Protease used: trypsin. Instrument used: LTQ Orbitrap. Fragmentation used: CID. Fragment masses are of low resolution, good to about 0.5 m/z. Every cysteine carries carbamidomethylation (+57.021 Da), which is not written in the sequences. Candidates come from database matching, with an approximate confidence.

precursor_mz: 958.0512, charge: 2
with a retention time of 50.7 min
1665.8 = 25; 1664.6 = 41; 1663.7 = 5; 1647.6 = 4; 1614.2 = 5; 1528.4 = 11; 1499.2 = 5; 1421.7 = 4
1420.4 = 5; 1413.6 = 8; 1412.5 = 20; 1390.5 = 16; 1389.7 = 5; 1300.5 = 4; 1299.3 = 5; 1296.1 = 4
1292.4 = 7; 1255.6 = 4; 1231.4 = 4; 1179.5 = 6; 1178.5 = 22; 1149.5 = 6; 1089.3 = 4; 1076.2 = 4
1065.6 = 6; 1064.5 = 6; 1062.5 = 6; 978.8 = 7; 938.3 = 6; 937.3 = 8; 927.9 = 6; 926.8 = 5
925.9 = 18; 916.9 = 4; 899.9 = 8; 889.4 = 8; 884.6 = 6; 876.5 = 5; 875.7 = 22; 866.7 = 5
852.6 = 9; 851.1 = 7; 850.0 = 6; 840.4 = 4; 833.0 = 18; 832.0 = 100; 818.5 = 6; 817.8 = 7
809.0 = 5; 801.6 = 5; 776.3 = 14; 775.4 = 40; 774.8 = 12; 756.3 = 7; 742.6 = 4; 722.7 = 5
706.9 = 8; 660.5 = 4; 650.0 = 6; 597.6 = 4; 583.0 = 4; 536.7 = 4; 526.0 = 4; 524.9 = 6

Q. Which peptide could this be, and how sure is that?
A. HLPLLSLYQINKEISF (very high)

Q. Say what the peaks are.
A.
756.3 b7-H2O
775.4 b13++ or y13-H2O++
832.0 b14++
875.7 b15++
889.4 y15++
937.3 b8
1178.5 b10
1179.5 b10 isotope
1292.4 b11
1647.6 y14-NH3
1664.6 y14